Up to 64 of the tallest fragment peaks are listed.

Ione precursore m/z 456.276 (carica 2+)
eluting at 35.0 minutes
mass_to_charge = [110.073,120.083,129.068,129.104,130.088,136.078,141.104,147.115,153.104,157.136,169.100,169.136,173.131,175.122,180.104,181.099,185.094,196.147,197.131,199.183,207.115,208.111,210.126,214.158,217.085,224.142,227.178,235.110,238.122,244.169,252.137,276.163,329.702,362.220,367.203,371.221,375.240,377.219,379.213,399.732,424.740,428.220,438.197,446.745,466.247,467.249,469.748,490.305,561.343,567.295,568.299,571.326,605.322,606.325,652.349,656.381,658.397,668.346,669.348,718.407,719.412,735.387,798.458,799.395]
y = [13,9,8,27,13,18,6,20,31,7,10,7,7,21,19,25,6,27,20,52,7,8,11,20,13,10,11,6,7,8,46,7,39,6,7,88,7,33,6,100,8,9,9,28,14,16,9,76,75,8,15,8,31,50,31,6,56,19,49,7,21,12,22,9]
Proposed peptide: IGT[-18.0106]PAITTR
Estimated confidence: favoured, 80%
Could also be: none found
Fragment assignments:
- internal PA-CO, 141.10
- b_2-H2O, 153.10
- internal PA, 169.10
- y_1, 175.12
- internal T[-18.0106]P, 181.10
- internal GT[-18.0106]P, 238.12
- internal T[-18.0106]PA, 252.14
- y_6²⁺, 329.70
- y_7-H2O²⁺, 362.22
- y_7²⁺, 371.22
- y_3, 377.22
- y_8²⁺, 399.73
- y_4, 490.31
- y_5, 561.34
- y_6, 658.40
- b_8-H2O, 719.41
- y_8, 798.46

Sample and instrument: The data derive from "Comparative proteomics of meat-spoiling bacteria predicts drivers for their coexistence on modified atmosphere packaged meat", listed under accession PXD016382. Recorded for this sample: material: bacterial cells; medium: meat simulation medium; time: exponential growth phase. Proteins were subjected to digestion with trypsin. Tandem mass spectra were obtained on Q Exactive HF-X by means of HCD fragmentation.